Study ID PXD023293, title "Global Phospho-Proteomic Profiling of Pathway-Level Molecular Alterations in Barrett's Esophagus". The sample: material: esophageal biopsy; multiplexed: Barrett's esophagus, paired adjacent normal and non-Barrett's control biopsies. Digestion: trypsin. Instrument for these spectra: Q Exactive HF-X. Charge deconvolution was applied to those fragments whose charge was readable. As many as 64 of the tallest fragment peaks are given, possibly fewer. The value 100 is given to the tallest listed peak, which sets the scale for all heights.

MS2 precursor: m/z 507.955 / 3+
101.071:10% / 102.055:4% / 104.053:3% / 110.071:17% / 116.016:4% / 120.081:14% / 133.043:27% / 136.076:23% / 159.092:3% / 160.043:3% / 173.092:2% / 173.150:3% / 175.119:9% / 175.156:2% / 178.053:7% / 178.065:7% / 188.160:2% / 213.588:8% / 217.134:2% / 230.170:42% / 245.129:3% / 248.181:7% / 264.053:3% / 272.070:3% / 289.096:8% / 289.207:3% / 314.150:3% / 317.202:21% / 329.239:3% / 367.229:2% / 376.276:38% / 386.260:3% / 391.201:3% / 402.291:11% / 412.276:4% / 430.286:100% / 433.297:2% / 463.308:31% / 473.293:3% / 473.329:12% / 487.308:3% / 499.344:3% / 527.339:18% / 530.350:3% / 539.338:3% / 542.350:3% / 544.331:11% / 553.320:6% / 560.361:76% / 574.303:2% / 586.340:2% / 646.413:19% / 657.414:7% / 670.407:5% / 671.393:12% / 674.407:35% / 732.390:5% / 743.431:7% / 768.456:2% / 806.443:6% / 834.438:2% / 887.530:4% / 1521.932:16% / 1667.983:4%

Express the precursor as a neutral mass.
1520.843 Da, which is the difference m/z − 1.00728 multiplied by 3.

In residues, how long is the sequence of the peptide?
Peptide length = 9 residues.

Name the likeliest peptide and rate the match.
#1 (+229.16)-SLPFC(+57.02)QPSK(+229.16) (0.99)

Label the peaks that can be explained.
376.276 y1
463.308 y2
560.361 y3
317.202 b1
430.286 b2
527.339 b3
674.407 b4
834.438 b5
542.350 y3-18
670.407 y4-18
671.393 y4-17
412.276 b2-18
289.207 a1
402.291 a2
499.344 a3
646.413 a4
806.443 a5
217.134 int(PF-28)
245.129 int(PF)
289.096 int(C(+57.02)Q)
101.071 immonium Q
120.081 immonium F
133.043 immonium C(cam)
230.170 intact tag

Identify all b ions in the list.
b1, b2, b3, b4 and b5.

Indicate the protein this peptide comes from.
Transmembrane 9 superfamily member 4 (TM9SF4, Q92544), residues 60 to 68.

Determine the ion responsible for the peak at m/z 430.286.
The annotation at m/z 430.286 is b2, which stands for the first 2 residues (SL), charge 1+.